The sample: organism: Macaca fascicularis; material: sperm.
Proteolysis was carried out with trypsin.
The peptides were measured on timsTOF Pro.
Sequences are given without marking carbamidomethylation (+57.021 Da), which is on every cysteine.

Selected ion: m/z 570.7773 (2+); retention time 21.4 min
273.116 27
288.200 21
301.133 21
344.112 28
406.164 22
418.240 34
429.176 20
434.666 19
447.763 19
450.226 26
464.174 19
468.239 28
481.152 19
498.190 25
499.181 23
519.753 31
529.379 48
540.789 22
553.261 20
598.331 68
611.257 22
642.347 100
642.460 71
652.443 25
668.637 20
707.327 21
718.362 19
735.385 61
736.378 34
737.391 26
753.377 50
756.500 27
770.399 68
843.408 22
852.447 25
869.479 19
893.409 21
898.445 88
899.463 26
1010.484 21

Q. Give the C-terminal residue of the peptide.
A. Arginine (R).

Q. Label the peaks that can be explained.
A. 898.445 y(6), 598.331 y(4), 735.385 y(5), 418.240 y(3)-NH3, 406.164 b(3), 611.257 int YHYF, 288.200 y(2), 718.362 y(5)-NH3

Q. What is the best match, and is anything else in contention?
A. {"NQYHYFLR": 0.95}